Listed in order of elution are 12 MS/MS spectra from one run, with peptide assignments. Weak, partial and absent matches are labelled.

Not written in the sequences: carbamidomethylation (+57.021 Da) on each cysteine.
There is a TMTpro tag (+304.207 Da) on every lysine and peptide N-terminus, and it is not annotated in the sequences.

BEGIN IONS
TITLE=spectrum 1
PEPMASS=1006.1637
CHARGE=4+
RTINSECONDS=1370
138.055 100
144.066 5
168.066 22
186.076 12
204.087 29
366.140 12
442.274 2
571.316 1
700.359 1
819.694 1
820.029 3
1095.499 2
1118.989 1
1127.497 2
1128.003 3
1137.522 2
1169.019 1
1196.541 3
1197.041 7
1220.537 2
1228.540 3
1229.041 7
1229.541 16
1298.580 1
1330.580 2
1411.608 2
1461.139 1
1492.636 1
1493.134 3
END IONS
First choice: not identified

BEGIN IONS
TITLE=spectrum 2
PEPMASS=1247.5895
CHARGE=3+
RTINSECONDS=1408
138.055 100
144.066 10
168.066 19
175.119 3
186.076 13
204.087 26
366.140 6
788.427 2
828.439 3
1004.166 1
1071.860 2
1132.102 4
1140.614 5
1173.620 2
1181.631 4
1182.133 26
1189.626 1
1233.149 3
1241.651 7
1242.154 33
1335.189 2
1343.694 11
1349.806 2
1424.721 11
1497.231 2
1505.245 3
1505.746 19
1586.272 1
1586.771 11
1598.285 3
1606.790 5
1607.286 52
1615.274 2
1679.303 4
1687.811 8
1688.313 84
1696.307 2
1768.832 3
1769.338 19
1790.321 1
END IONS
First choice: unidentified

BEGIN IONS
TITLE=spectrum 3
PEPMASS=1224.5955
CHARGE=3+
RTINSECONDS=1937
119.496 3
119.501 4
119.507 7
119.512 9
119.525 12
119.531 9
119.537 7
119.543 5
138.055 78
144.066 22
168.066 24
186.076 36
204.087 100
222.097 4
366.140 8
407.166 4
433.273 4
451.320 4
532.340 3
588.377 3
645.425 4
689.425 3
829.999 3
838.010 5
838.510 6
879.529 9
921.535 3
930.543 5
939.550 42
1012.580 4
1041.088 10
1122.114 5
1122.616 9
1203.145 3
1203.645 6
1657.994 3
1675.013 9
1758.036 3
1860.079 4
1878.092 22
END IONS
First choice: QVIQNVTHK carrying about 1997 Da of N-glycan of unsettled composition (confidence 90%)
Annotation:
HexNAc fragment oxonium: 138.055
HexNAc fragment oxonium: 144.066
HexNAc-2H2O oxonium: 168.066
HexNAc-H2O oxonium: 186.076
HexNAc oxonium: 204.087
HexHexNAc oxonium: 366.140
b1: 433.273
y1: 451.320
b2: 532.340
y2: 588.377
b3: 645.425
y3: 689.425
Y0++: 838.010
Y0++ isotope: 838.510
Y1++: 939.550
y6-H2O: 1012.580
Y2++: 1041.088
Y3++: 1122.114
Y3++ isotope: 1122.616
Y4++: 1203.145
Y4++ isotope: 1203.645
Y0: 1675.013
Y1: 1878.092

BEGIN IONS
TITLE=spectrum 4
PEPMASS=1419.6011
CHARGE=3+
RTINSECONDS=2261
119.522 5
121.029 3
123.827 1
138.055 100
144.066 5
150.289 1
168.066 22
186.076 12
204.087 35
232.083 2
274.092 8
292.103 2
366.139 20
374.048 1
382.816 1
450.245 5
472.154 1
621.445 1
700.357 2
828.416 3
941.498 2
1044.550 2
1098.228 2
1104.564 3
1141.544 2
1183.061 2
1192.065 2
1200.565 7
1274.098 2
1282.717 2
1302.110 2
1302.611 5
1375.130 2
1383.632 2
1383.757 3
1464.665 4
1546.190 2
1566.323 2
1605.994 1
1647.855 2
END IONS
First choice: EHEGAIYPDNTTDFQR, glycosylated (about 2060 Da of glycan, composition uncertain) (confidence 90%)
Annotation:
HexNAc fragment oxonium: 138.055
HexNAc fragment oxonium: 144.066
HexNAc-2H2O oxonium: 168.066
HexNAc-H2O oxonium: 186.076
HexNAc oxonium: 204.087
NeuAc-H2O oxonium: 274.092
NeuAc oxonium: 292.103
HexHexNAc oxonium: 366.139
y3: 450.245
b3: 700.357
b5: 828.416
b6: 941.498
b7: 1104.564
Y1++: 1200.565
Y2++: 1302.110
Y2+Fuc++: 1375.130

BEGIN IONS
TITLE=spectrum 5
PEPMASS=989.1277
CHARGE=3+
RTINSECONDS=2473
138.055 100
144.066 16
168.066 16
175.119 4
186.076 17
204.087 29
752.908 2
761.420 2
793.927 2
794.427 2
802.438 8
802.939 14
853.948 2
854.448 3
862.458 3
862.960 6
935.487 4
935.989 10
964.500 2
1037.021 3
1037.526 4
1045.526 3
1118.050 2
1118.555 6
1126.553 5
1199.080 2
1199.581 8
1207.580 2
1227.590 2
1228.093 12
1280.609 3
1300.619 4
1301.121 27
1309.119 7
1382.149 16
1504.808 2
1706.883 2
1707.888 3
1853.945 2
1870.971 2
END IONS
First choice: no reliable match

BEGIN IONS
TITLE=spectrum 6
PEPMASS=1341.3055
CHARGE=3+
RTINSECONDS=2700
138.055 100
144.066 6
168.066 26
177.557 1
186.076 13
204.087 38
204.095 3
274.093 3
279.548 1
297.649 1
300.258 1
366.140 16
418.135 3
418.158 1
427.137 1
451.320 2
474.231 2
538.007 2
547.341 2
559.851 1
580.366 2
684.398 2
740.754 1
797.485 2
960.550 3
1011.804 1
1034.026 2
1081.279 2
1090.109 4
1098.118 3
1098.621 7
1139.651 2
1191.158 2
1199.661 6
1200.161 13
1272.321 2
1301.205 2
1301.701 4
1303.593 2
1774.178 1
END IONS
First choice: LEHLYLNN(HexNAc5Hex5)NSIEK via the M+1 peak (confidence 90%)
PTMs: an N-glycan of composition HexNAc5Hex5 on N8 | Calculated monoisotopic mass: 4019.8853 Da | Bond coverage: 6 of 12 | Protein match: Prolargin (PRELP, P51888) | Location: 313-325 | Stretches of unproven order: L1-E2, L6-I11
Annotation:
HexNAc fragment oxonium: 138.055
HexNAc fragment oxonium: 144.066
HexNAc-2H2O oxonium: 168.066
HexNAc-H2O oxonium: 186.076
HexNAc oxonium: 204.087
HexHexNAc oxonium: 366.140
y1: 451.320
b2: 547.341
y2: 580.366
b3: 684.398
b4: 797.485
b5: 960.550
Y0++: 1098.118
Y0++ isotope: 1098.621
Y1++: 1199.661
Y1++ isotope: 1200.161
Y2++: 1301.205
Y2++ isotope: 1301.701

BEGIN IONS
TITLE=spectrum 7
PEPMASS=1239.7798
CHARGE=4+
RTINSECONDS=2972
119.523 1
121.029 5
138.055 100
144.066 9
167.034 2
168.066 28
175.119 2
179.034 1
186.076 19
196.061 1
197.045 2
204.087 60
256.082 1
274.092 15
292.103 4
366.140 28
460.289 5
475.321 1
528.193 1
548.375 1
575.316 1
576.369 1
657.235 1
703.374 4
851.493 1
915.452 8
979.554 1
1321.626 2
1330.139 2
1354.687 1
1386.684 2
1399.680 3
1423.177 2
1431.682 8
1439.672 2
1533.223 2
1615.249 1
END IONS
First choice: GLTFQQNASSM(ox)CVPDQDTAIR plus an N-glycan near 2296 Da; its composition is open, taking the precursor as the M+1 isotope peak (confidence 90%)
Annotation:
HexNAc fragment oxonium: 138.055
HexNAc fragment oxonium: 144.066
HexNAc-2H2O oxonium: 168.066
y1: 175.119
HexNAc-H2O oxonium: 186.076
HexNAc oxonium: 204.087
HexHexNAc oxonium: 366.140
y4: 460.289
b2: 475.321
Hex2HexNAc oxonium: 528.193
a3: 548.375
y5: 575.316
b3: 576.369
y6: 703.374
b5: 851.493
y8: 915.452
b6: 979.554
Y0++: 1330.139
Y1++: 1431.682
Y2++: 1533.223

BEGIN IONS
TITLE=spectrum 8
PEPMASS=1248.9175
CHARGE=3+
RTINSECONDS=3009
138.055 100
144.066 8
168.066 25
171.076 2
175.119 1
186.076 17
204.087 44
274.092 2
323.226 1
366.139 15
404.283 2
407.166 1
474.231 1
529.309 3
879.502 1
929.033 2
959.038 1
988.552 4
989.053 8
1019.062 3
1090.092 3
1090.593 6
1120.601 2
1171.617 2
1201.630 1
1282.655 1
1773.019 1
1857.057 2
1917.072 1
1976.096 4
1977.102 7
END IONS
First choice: VEAAQNLTLPGSLR carrying about 1972 Da of N-glycan of unsettled composition (confidence 90%)
Annotation:
HexNAc fragment oxonium: 138.055
HexNAc fragment oxonium: 144.066
HexNAc-2H2O oxonium: 168.066
y1: 175.119
HexNAc-H2O oxonium: 186.076
HexNAc oxonium: 204.087
HexHexNAc oxonium: 366.139
b1: 404.283
y5: 529.309
Y1++: 988.552
Y1++ isotope: 989.053
Y2++: 1090.092
Y2++ isotope: 1090.593
Y0: 1773.019
Y1: 1976.096
Y1 isotope: 1977.102

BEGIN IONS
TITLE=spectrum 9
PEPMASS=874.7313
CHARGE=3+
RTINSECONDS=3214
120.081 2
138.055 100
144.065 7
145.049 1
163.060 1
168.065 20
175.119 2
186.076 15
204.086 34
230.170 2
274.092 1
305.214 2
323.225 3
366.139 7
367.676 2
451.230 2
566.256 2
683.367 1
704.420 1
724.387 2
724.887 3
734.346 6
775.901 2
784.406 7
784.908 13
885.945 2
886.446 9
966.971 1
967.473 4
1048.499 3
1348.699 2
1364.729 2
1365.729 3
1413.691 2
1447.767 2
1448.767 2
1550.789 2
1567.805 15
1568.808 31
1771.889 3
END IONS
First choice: no reliable match

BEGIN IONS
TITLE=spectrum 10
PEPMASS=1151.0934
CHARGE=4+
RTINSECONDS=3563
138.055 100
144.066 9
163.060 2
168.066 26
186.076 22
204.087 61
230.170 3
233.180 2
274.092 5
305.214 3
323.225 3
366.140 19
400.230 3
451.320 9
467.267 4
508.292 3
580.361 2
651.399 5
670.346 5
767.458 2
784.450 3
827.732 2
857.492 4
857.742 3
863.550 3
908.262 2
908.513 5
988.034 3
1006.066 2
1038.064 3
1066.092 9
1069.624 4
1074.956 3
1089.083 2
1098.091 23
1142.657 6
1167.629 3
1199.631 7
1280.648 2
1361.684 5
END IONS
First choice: unknown

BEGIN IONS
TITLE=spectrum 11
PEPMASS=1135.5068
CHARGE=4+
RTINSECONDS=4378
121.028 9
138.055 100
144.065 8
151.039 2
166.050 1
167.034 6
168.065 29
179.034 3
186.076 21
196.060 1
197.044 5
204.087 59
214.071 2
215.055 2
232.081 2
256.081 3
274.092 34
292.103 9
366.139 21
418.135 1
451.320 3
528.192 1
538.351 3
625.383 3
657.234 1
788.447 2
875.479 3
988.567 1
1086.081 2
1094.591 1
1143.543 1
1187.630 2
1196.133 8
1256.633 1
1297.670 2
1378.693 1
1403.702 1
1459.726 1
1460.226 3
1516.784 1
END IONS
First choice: NETYQLFLSYSSK with an N-glycan of about 2351 Da, composition not settled (confidence 90%)
Annotation:
HexNAc fragment oxonium: 138.055
HexNAc fragment oxonium: 144.065
HexNAc-2H2O oxonium: 168.065
HexNAc-H2O oxonium: 186.076
HexNAc oxonium: 204.087
HexHexNAc oxonium: 366.139
y1: 451.320
Hex2HexNAc oxonium: 528.192
y2: 538.351
y3: 625.383
y4: 788.447
y5: 875.479
y6: 988.567
Y0++: 1094.591
Y1++: 1196.133
Y2++: 1297.670
Y3++: 1378.693
Y4++: 1459.726
Y4++ isotope: 1460.226

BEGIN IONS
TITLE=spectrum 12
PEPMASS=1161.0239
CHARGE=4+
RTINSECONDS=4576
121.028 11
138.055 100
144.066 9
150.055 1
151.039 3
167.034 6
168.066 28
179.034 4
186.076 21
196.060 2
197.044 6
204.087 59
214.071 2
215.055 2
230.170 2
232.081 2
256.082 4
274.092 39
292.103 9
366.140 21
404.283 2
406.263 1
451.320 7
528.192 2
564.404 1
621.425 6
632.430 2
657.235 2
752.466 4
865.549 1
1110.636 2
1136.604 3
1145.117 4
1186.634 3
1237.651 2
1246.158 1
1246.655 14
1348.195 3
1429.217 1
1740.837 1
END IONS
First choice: TLLNASCDNMLMGIK, glycosylated (about 2352 Da of glycan, composition uncertain) (confidence 90%)
Annotation:
HexNAc fragment oxonium: 138.055
HexNAc fragment oxonium: 144.066
HexNAc-2H2O oxonium: 168.066
HexNAc-H2O oxonium: 186.076
HexNAc oxonium: 204.087
NeuAc-H2O oxonium: 274.092
NeuAc oxonium: 292.103
HexHexNAc oxonium: 366.140
b1: 406.263
y1: 451.320
Hex2HexNAc oxonium: 528.192
y2: 564.404
y3: 621.425
b3: 632.430
HexHexNAcNeuAc oxonium: 657.235
y4: 752.466
y5: 865.549
y7: 1110.636
Y0++: 1145.117
Y1++: 1246.655
Y2++: 1348.195
Y3++: 1429.217

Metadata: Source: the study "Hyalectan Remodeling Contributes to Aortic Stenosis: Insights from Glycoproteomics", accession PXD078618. Sampled organism(s): Homo sapiens. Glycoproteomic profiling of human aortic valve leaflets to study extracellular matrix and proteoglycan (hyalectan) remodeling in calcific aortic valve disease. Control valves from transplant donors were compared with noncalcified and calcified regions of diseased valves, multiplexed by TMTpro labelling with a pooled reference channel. Sample details: material: aortic valve leaflet; extract: guanidine HCl extract, glycopeptide enriched (HILIC-Z); multiplexed groups: control valve, noncalcified and calcified regions of diseased valve, pooled reference. Protein digestion was performed with trypsin. The peptide ions were fragmented by HCD; the mass spectrometer was Orbitrap Ascend.